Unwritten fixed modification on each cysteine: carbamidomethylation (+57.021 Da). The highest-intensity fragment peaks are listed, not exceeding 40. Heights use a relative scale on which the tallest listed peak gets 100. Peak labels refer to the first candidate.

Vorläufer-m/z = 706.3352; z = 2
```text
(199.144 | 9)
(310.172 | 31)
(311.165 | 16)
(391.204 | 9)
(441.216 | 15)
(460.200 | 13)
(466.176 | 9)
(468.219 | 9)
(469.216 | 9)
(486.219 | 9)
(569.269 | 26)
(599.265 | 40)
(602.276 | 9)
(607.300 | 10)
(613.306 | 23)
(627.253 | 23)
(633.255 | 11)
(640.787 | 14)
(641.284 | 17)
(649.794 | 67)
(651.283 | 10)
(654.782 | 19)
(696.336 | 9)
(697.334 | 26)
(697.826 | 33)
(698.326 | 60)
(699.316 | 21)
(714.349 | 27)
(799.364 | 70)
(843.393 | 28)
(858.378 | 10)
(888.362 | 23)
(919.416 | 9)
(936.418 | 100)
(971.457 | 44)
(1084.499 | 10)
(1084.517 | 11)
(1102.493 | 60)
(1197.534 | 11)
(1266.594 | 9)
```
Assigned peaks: [(310.172, "y2 +YK"), (441.216, "y3 +M"), (569.269, "y4 +Q"), (698.326, "y5 +E"), (799.364, "y6 +T"), (936.418, "y7 +H"), (1197.534, "y9 +NF"), (599.265, "y9++"), (649.794, "y10++ +T"), (613.306, "b5"), (714.349, "b6 +T"), (843.393, "b7 +E"), (971.457, "b8 +Q"), (1102.493, "b9 +M"), (919.416, "y7-NH3"), (460.200, "y7-NH3++"), (640.787, "y10-H2O++"), (641.284, "y10-NH3++"), (311.165, "b3-H2O"), (696.336, "b6-H2O"), (1084.499, "b9-H2O"), (697.334, "parent-H2O++"), (697.826, "parent-NH3++")]
Best candidate: ITNFHTEQMYK
Reliability: 99%
Molecular formula: C63H94N16O19S; Precursor error: -3.1 ppm; Intensity explained: 78%; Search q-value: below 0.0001; Specificity: one end was not made by the enzyme; Order taken from the database: N3-F4, Y10-K11

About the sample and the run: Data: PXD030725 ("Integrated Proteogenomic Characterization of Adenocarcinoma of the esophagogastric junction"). Sample: Homo sapiens. Sample conditions: material: esophagogastric junction tissue. The peptides result from digestion with trypsin. Measured on autoflex.